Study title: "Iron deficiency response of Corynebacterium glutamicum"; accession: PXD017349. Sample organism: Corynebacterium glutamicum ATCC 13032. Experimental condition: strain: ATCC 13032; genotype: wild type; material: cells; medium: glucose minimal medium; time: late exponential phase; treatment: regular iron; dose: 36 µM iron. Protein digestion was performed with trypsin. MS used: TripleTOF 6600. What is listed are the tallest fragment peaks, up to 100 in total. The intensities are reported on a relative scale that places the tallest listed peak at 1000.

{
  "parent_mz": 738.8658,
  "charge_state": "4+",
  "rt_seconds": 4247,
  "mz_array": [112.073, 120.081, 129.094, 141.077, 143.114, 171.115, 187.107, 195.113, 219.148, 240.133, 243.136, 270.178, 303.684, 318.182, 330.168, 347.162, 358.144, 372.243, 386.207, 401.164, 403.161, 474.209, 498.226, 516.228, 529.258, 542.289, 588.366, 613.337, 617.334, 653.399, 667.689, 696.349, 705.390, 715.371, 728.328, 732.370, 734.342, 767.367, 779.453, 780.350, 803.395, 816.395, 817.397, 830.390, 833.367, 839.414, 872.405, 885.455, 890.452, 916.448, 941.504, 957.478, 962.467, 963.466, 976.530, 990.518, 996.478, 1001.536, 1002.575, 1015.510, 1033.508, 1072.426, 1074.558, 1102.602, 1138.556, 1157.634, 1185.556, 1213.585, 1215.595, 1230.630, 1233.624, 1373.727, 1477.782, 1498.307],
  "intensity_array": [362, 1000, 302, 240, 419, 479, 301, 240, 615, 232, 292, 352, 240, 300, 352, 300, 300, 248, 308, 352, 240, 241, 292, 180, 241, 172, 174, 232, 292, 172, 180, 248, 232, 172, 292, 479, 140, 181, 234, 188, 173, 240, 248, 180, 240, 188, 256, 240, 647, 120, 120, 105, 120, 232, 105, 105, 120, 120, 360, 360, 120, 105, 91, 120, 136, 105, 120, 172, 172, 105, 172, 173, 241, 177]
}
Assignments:
120.081,Imm-F
890.452,y8
171.115,b2
732.370,y6
270.178,b3
401.164,internal EAEA
386.207,internal GEKA
318.182,internal AVF
817.397,y16-NH3^2
816.395,y7-NH3
1233.624,y11-H2O
1001.536,b10
1102.602,b11
Candidate peptides:
- VAVFAQGEKATEAEAAGADFVGTDELVEK	0.60
Observed mass: 2951.434 Da